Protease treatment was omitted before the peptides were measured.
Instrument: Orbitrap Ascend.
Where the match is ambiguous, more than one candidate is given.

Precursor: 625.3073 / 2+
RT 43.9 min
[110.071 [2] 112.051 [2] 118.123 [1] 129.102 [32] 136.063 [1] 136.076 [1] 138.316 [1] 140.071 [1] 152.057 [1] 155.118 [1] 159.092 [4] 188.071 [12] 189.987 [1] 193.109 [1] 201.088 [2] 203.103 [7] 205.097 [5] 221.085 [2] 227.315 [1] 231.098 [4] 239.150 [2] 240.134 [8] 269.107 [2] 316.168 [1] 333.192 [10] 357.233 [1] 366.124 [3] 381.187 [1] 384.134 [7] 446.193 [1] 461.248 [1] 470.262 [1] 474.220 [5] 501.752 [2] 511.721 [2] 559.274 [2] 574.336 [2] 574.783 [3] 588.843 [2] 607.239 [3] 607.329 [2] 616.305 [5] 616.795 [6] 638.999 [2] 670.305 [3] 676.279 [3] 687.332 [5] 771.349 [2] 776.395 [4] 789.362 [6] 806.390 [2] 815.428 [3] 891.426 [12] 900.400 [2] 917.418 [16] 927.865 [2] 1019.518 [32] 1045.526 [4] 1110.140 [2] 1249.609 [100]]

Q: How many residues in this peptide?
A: It has 10 residues.

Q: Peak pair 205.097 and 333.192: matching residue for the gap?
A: The observed gap, 128.095, agrees with the residue mass of lysine (K), 128.095.

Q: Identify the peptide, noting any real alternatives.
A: TEKDSDLQKW [0.99]

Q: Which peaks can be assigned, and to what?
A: 159.092: Imm-W | 203.103: a2 | 205.097: y1 | 231.098: b2 | 316.168: y2-NH3 | 333.192: y2 | 461.248: y3 | 474.220: b4 | 501.752: y8-NH3^2+ | 574.336: y4 | 574.783: y9^2+ | 616.305: precursor-H2O^2+ | 616.795: precursor-NH3^2+ | 676.279: b6 | 771.349: b7-H2O | 776.395: y6 | 789.362: b7 | 891.426: y7 | 900.400: b8-NH3 | 917.418: b8 | 1019.518: y8 | 1045.526: b9 | 1249.609: precursor

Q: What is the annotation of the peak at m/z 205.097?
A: m/z 205.097 is due to y1, that is, the last residue (W), charge 1+.

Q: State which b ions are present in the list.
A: b2, b4, b6, b7, b8 and b9.

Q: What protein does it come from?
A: Kinesin-like protein KIF20B (KIF20B, Q96Q89), residues 1509 to 1518.